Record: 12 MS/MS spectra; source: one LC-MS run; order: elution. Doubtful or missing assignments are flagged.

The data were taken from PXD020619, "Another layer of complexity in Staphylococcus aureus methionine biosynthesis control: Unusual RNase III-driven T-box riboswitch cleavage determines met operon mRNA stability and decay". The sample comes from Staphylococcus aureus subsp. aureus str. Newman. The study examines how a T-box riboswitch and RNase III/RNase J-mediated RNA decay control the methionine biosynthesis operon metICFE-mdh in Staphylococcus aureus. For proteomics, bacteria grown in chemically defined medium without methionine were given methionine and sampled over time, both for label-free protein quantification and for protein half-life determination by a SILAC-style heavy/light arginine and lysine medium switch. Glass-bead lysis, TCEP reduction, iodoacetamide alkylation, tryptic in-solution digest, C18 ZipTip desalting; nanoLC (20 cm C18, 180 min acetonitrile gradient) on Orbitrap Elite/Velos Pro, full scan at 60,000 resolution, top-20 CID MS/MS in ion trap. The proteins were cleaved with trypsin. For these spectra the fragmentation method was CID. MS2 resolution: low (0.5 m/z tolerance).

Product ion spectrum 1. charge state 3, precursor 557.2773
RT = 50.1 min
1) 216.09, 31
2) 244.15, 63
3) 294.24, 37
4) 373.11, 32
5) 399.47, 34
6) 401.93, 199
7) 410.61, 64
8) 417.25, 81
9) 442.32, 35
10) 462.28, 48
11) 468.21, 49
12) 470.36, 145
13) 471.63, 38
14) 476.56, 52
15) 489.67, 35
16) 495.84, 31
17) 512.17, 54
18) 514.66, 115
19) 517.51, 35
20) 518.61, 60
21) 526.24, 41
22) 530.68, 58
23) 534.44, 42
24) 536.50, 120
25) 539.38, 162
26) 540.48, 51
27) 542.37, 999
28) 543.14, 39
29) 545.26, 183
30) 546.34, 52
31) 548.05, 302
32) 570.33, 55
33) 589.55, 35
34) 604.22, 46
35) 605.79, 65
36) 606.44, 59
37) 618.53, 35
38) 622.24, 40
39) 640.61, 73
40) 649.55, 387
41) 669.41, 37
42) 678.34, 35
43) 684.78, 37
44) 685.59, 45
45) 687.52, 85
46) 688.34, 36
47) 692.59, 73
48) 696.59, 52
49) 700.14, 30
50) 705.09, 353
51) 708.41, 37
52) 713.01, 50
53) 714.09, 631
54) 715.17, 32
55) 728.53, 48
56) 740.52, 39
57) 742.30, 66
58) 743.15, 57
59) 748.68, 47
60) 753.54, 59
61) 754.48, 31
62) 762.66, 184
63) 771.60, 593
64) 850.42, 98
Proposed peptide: [+57.0215]-ADESKFDQFKGNVK
Conf.: 0.85
Competing matches: n/a
Fragment ions: 244.15 b2 | 373.11 b3 | 417.25 y4 | 514.66 y13+++ | 545.26 y5 | 546.34 y5 M+1 | 570.33 b5-H2O | 649.55 y11++ | 705.09 y12-H2O++ | 714.09 y12++ | 762.66 b13++ or y13-H2O++ | 771.60 y13++ | 850.42 b7

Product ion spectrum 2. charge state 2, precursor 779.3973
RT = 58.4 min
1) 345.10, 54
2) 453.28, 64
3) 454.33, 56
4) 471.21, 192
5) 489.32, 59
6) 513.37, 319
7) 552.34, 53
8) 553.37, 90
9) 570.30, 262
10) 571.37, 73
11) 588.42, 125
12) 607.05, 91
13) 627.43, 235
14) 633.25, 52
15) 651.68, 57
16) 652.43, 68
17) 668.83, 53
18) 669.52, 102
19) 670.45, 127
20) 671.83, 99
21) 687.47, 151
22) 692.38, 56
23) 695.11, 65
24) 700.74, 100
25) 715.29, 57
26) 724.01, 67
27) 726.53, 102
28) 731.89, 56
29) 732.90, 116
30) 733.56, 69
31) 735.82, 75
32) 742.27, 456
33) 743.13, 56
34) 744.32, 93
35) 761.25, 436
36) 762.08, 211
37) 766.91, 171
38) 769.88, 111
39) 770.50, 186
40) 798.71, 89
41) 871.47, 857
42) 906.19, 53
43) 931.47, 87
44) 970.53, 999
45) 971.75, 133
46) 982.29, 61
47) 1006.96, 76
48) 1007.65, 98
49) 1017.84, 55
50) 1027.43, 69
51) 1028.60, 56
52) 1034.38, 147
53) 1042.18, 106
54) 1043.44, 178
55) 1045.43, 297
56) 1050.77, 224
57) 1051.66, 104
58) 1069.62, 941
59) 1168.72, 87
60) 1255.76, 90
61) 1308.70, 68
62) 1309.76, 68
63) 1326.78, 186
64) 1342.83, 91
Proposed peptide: no reliable match

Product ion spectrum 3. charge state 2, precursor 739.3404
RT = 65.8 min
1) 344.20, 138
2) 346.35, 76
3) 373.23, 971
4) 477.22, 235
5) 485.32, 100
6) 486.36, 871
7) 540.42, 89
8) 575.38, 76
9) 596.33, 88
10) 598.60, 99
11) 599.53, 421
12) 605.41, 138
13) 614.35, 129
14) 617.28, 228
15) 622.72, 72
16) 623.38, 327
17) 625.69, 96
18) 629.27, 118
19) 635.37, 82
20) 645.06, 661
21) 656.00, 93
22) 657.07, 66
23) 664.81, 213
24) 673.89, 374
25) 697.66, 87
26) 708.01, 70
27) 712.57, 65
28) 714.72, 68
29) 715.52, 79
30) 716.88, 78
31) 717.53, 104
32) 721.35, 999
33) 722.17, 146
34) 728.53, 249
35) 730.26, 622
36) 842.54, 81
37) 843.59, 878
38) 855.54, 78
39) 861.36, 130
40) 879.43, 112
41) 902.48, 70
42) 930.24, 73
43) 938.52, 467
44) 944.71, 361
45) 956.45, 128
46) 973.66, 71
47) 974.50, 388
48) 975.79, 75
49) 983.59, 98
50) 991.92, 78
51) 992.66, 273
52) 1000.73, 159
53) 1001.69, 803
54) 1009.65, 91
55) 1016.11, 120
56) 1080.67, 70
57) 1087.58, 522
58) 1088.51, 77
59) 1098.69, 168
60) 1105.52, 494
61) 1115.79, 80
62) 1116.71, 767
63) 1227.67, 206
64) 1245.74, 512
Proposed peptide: MTEDGTDEIISTR[+10.0083]
Conf.: 0.99
Competing matches: n/a
Fragment ions: 344.20 b3-H2O | 373.23 y3 | 477.22 b4 | 486.36 y4 | 599.53 y5 | 617.28 b6-H2O | 623.38 y11++ | 635.37 b6 | 673.89 y12++ | 728.53 y6 | 730.26 parent-H2O++ | 843.59 y7 | 861.36 b8-H2O | 879.43 b8 | 944.71 y8 | 974.50 b9-H2O | 983.59 y9-H2O | 992.66 b9 | 1001.69 y9 | 1087.58 b10-H2O | 1088.51 b10-H2O M+1 | 1098.69 y10-H2O | 1105.52 b10 | 1116.71 y10 | 1227.67 y11-H2O | 1245.74 y11

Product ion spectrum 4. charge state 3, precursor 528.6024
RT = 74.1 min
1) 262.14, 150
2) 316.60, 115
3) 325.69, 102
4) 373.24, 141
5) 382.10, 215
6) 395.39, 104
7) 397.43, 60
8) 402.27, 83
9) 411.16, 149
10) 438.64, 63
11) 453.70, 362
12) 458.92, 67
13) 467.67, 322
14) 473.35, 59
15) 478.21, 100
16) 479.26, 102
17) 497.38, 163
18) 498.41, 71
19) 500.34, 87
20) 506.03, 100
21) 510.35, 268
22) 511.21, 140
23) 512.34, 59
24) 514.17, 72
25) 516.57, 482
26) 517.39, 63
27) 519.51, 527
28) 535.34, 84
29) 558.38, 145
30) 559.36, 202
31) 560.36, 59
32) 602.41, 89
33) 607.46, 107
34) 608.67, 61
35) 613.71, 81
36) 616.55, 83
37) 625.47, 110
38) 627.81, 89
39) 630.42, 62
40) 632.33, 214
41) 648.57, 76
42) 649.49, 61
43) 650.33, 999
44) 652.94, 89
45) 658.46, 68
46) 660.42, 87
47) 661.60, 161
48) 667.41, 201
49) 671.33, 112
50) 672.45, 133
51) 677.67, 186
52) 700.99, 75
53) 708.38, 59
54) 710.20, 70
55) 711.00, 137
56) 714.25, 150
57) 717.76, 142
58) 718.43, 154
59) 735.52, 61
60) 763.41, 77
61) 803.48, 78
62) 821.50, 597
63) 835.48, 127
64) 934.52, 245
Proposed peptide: YSDKITLLN[+0.9840]GTDSR
Conf.: 0.98
Competing matches: n/a
Fragment ions: 262.14 y2 | 325.69 y6++ | 382.10 y7++ | 411.16 b7++ | 458.92 b8-H2O++ | 467.67 b8++ | 478.21 y4 | 516.57 b9-H2O++ | 535.34 y5 | 607.46 b5 | 632.33 y6-H2O | 650.33 y6 | 658.46 y12-H2O++ | 667.41 y12++ | 708.38 b6 | 711.00 y13++ | 763.41 y7 | 803.48 b7-H2O | 821.50 b7 | 934.52 b8

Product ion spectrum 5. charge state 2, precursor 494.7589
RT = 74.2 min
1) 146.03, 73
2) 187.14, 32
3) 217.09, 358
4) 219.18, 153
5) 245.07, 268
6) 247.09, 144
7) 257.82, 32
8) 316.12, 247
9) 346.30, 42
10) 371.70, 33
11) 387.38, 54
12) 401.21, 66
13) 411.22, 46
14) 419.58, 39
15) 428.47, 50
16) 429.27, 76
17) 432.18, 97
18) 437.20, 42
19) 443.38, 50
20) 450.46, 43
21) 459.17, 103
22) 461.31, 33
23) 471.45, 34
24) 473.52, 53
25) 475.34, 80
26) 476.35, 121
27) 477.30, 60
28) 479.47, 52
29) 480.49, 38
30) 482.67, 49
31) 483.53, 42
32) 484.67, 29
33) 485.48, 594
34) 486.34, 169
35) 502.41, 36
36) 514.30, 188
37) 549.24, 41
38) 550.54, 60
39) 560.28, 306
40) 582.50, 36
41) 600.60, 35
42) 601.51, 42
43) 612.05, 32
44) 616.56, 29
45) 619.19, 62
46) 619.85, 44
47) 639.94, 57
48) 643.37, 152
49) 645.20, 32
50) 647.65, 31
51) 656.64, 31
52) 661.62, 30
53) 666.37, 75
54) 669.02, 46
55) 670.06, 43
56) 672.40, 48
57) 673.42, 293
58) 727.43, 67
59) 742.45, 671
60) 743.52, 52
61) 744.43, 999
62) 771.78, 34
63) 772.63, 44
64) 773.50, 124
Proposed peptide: [+26.0157]-AFAIKPSND
Conf.: 0.45
Competing matches: n/a
Fragment ions: 217.09 a2 | 245.07 b2 | 316.12 b3 | 411.22 b4-H2O | 429.27 b4 | 432.18 y4 | 485.48 parent-H2O++ | 560.28 y5 | 673.42 y6 | 744.43 y7

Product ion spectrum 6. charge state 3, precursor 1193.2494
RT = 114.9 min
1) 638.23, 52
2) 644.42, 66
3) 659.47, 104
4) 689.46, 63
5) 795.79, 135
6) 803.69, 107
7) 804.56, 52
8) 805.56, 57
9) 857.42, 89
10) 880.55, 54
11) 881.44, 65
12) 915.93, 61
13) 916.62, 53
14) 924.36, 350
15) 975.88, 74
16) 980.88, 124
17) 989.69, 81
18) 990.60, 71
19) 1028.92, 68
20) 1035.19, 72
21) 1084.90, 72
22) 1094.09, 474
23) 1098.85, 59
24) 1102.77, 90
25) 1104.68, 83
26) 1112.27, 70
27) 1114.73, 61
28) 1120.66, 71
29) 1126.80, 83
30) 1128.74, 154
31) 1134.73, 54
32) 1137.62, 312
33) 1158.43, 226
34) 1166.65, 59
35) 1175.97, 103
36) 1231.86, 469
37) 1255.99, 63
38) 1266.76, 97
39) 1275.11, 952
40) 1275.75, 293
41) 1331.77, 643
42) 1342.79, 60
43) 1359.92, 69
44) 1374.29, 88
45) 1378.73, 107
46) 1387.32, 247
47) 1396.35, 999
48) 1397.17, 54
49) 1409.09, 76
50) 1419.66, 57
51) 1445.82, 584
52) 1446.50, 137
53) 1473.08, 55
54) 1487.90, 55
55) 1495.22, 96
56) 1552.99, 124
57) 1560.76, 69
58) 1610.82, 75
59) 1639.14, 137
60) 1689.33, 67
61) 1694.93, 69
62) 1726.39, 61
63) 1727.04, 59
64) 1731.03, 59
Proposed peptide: LSTGDDVVELSSTSPEIGTVKEEVDAN[+0.9840]DVEGGSLK
Conf.: 0.70
Competing matches: n/a
Fragment ions: 689.46 y7 | 795.79 y15++ | 916.62 b9 | 924.36 y18++ | 980.88 y19++ | 1094.09 y21++ | 1126.80 y33+++ | 1128.74 y22-H2O++ | 1137.62 y22++ | 1231.86 y24++ | 1275.11 y25++ | 1331.77 y26++ | 1378.73 b27-H2O++ | 1387.32 y27-H2O++ or b27++ | 1396.35 y27++ | 1445.82 y28++ | 1552.99 y30++ | 1639.14 y32++ | 1689.33 y33++ | 1731.03 b17

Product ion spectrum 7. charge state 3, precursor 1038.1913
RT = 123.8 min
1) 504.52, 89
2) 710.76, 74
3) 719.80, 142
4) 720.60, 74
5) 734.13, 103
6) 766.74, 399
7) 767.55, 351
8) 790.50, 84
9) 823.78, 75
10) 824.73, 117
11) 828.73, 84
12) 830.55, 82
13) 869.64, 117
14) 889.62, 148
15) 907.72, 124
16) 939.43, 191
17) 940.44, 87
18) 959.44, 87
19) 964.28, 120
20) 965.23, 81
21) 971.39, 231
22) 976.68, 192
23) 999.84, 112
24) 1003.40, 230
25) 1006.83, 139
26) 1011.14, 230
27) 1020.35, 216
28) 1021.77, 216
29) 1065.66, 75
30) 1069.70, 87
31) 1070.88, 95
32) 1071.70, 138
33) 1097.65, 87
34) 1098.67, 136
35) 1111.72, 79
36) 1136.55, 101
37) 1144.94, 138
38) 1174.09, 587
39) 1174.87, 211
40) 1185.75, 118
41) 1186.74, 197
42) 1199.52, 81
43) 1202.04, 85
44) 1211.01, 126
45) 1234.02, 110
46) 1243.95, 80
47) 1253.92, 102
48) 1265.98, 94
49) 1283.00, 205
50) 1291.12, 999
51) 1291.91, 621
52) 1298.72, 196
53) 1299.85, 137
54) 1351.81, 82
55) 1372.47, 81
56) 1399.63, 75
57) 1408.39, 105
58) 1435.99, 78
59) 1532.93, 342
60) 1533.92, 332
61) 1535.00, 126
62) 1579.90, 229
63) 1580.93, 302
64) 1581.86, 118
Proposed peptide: APEAYPHPIYNNVLPHIDVFLEN[+0.9840]GYTK
Conf.: 0.20
Competing matches: APEAYPHPIYNN[+0.9840]VLPHIDVFLENGYTK (prob. 0.10); APEAYPHPIYN[+0.9840]NVLPHIDVFLENGYTK (prob. 0.05)
The fragments leave the site open.
Fragment ions for the leading candidate: 734.13 b13++ | 790.50 b14++ | 907.72 b16++ | 939.43 y24+++ | 964.28 b17++ | 976.68 b9 | 1021.77 b18++ | 1071.70 y9 | 1111.72 a10 | 1144.94 b20++ | 1174.09 y20++ | 1186.74 y10 | 1265.98 b22++ | 1291.12 y22++ | 1351.81 b24++ | 1399.63 y24-H2O++ | 1408.39 y24++ | 1579.90 b14

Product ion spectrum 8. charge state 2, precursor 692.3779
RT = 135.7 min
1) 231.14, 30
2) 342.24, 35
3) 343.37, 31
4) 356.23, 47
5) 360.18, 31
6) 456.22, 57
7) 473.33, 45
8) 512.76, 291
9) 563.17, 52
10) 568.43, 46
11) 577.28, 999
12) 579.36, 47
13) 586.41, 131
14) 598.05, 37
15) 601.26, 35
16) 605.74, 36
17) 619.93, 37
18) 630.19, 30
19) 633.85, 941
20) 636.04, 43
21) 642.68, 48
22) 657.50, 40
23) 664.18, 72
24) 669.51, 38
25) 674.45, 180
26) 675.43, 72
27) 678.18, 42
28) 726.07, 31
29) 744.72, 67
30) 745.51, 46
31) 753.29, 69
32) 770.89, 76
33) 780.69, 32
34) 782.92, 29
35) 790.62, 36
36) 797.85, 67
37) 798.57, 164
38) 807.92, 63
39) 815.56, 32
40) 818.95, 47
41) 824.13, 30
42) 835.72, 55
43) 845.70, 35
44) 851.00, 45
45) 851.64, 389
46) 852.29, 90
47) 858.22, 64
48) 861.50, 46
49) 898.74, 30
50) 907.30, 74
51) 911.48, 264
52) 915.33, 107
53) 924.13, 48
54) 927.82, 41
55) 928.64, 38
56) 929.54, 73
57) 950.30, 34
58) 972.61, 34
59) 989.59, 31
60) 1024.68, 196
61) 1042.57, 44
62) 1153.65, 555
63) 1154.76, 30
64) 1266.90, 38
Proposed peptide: [+26.0157]-RGDGAESVIIELV
Conf.: 0.70
Competing matches: n/a
Fragment ions: 231.14 y2 | 342.24 y3-H2O | 360.18 y3 | 473.33 y4 | 512.76 b10++ | 568.43 y5-H2O | 577.28 b11++ | 586.41 y5 | 633.85 b12++ | 798.57 b8 | 911.48 b9 | 972.61 y9 | 1024.68 b10 | 1153.65 b11 | 1154.76 b11 M+1

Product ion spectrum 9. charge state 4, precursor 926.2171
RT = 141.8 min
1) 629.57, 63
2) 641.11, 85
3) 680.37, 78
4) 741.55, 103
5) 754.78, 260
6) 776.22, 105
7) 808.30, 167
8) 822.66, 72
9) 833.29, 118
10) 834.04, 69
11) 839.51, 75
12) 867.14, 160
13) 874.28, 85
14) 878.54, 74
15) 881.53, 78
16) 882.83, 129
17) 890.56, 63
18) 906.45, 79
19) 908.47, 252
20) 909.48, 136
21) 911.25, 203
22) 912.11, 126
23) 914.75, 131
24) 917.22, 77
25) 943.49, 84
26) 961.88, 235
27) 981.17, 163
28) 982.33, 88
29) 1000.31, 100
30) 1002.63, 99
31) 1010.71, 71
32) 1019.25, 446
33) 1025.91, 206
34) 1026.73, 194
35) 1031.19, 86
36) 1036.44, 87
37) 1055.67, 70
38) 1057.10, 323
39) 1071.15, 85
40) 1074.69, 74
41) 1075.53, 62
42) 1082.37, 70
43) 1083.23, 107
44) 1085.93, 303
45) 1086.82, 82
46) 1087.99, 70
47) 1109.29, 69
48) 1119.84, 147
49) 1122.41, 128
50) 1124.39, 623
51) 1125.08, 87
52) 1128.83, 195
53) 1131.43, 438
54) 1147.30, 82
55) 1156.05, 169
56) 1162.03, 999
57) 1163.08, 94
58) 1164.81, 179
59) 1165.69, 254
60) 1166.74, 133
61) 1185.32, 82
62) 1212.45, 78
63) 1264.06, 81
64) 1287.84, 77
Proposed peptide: AFLDSLNIKYDC[+57.0215]PLETGVIAYLEGNGSHTIAYR picked at isotope +1
Conf.: 0.90
Competing matches: AFLDSLNIKYDC[+57.0215]PLETGVIAYLEGN[+0.9840]GSHTIAYR (prob. 0.10)
A deamidated peptide is hard to tell from a heavier isotope of the unmodified one.
Fragment ions for the leading candidate: 641.11 b11++ | 882.83 y16++ | 890.56 b15++ | 911.25 y17++ | 961.88 y18++ | 1002.63 b9 | 1019.25 b18++ | 1025.91 y19++ | 1085.93 y29+++ | 1131.43 y21++ | 1162.03 y31+++ | 1165.69 b10 | 1166.74 b10 M+1

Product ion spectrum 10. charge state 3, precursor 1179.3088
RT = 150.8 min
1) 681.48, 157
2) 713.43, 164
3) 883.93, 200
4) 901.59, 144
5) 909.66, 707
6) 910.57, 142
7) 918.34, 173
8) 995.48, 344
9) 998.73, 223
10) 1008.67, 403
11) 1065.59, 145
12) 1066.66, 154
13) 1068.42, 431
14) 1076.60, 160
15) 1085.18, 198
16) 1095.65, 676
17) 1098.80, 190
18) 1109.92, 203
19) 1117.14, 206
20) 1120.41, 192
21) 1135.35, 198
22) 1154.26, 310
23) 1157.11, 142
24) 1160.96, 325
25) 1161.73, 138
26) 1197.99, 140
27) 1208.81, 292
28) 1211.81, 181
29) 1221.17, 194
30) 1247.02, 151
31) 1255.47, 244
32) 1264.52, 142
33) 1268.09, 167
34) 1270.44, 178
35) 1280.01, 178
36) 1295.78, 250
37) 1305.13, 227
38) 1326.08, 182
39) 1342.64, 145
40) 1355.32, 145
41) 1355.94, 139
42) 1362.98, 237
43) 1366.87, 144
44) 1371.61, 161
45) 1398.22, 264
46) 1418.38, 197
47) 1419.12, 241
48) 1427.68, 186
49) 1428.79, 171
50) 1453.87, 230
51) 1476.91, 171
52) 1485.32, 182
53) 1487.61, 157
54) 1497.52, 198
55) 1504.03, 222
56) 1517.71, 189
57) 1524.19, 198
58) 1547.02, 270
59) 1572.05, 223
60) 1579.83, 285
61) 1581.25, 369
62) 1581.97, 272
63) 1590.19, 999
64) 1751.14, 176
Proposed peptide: LNSLDMDELAIELQVGVPTLEDIIKSLKAPNR picked at isotope +1
Conf.: 0.40
Competing matches: n/a
Fragment ions: 681.48 y6-NH3 | 918.34 b8 | 1008.67 y9-H2O | 1076.60 b20++ | 1160.96 y21++ | 1255.47 b23++ | 1366.87 b25-H2O++ or y12-NH3 | 1419.12 b26++ | 1579.83 y14-H2O

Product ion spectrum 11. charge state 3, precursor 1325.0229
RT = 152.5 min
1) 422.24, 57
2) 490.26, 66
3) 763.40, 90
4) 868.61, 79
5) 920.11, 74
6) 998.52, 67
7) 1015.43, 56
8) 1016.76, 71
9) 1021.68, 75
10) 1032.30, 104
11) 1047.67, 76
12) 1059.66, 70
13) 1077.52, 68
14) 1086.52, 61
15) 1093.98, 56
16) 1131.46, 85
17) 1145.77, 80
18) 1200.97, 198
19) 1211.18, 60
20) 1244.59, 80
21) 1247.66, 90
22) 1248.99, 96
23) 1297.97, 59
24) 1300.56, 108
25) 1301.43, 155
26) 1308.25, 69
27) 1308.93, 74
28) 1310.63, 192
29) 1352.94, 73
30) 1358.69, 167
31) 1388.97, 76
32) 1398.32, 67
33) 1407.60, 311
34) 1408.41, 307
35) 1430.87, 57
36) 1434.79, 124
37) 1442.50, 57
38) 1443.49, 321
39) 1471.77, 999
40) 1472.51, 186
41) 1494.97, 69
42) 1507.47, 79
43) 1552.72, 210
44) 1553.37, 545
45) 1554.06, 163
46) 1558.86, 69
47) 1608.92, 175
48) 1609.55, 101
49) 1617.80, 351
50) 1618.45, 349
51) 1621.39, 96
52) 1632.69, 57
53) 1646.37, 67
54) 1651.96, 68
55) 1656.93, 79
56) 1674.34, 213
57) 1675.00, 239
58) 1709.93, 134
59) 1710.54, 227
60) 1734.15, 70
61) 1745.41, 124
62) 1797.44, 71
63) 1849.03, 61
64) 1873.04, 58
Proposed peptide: ENIQAALEYGAVDTVIDAIDTIVTSKDN[+0.9840]QTIDAIPVR
Conf.: 0.35
Competing matches: ENIQAALEYGAVDTVIDAIDTIVTSKDNQ[+0.9840]TIDAIPVR (prob. 0.15)
The fragments leave the site open.
Fragment ions for the leading candidate: 1015.43 b9-NH3 | 1032.30 b9 | 1300.56 y24++ | 1398.32 y26-H2O++ | 1407.60 y26++ | 1471.77 y28++ | 1472.51 b28-H2O++ | 1552.72 y29++ | 1558.86 y14 | 1617.80 y30++ | 1674.34 y31++

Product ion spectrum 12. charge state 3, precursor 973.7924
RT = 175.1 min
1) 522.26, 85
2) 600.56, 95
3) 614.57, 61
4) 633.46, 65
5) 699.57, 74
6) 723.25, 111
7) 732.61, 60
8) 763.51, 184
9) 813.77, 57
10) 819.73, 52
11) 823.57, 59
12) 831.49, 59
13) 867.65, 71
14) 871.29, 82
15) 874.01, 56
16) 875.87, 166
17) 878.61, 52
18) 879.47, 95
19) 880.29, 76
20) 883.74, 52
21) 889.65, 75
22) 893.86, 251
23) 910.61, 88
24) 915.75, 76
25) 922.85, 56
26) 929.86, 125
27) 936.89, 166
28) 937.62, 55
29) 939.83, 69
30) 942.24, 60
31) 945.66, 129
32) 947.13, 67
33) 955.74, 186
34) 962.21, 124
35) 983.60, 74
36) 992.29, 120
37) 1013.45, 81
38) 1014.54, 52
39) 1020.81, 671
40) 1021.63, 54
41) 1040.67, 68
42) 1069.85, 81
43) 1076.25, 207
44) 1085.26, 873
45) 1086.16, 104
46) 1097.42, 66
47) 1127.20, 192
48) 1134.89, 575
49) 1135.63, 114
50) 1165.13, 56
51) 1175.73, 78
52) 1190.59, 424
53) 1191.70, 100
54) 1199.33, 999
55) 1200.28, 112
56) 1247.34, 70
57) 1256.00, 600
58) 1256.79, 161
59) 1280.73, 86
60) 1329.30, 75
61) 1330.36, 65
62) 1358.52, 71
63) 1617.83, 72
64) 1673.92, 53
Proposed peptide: GFGFIEVEGENDVFVHFSAIN[+0.9840]QDGYK
Conf.: 0.55
Competing matches: GFGFIEVEGENDVFVHFSAINQDGYK picked at isotope +1 (prob. 0.20); GFGFIEVEGENDVFVHFSAINQ[+0.9840]DGYK (prob. 0.15); GFGFIEVEGEN[+0.9840]DVFVHFSAINQDGYK (prob. 0.05)
Fragment ions for the leading candidate: 522.26 b5 | 871.29 y15++ | 879.47 b8 | 962.21 b17++ | 983.60 y17-H2O++ | 992.29 y17++ | 1020.81 y18++ | 1085.26 y19++ | 1134.89 y20++ | 1190.59 y21-H2O++ | 1199.33 y21++ | 1256.00 y22++ | 1280.73 y11